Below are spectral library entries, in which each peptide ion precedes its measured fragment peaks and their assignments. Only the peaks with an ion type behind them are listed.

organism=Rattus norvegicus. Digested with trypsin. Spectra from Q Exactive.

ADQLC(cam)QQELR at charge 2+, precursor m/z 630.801
[1056.523, 270] <y8-H2O> / [946.471, 455] <y7> / [833.389, 999] <y6> / [816.366, 64] <y6-NH3> / [673.358, 198] <y5> / [545.303, 76] <y4> /
[417.245, 57] <y3> / [315.131, 318] <b3> / [288.201, 131] <y2> / [244.093, 108] <int(DQ)> / [187.072, 214] <b2> / [175.119, 150] <y1> /
[159.077, 79] <a2> / [101.071, 428] <Imm-Q>
Confidence: confident, 99%

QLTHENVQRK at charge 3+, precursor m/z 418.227
[1011.537, 505] <y8> / [910.483, 823] <y7> / [773.419, 510] <y6> / [756.407, 120] <y6-NH3> / [706.312, 416] <b6-NH3> / [644.380, 343] <y5> /
[592.273, 202] <b5-NH3> / [530.341, 238] <y4> / [463.231, 136] <b4-NH3> / [431.270, 794] <y3> / [378.211, 204] <y6-H2O(2+)> / [353.168, 173] <b6-H2O(2+)> /
[285.166, 91] <int(QR)> / [265.674, 191] <y4(2+)> / [239.114, 458] <int(TH)> / [231.626, 133] <b4-H2O(2+)> / [225.123, 119] <b2-NH3> / [214.156, 160] <a2> /
[211.119, 118] <int(TH-CO)> / [147.113, 160] <y1> / [130.086, 157] <y1-NH3> / [129.102, 266] <y1-H2O> / [110.072, 999] <Imm-H> / [102.055, 356] <Imm-E> /
[101.071, 201] <a1> / [87.056, 74] <Imm-N>
Confidence: probable, 90%

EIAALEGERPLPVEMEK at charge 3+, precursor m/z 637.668
[1668.859, 999] <y15> / [1650.847, 25] <y15-H2O> / [1597.823, 516] <y14> / [1580.813, 25] <y14-NH3> / [1526.785, 716] <y13> / [1413.701, 638] <y12> /
[1395.703, 142] <y12-H2O> / [1284.658, 491] <y11> / [942.493, 80] <y8> / [536.238, 95] <y4> / [407.196, 152] <y3> / [385.209, 24] <b4> /
[367.197, 179] <b4-H2O> / [326.170, 60] <int(PVE)> / [314.172, 51] <b3> / [296.160, 372] <b3-H2O> / [276.155, 104] <y2> / [261.090, 39] <int(EM)> /
[258.145, 126] <y2-H2O> / [256.164, 40] <int(IAA)> / [243.134, 189] <b2> / [225.123, 65] <b2-H2O> / [215.139, 739] <a2> / [211.143, 20] <int(PL)> /
[197.128, 262] <int(PV)> / [185.128, 71] <int(IA)> / [169.133, 29] <int(PV-CO)> / [157.134, 65] <int(IA-CO)> / [147.113, 182] <y1> / [143.081, 26] <int(AA)>
Confidence: confident, 99%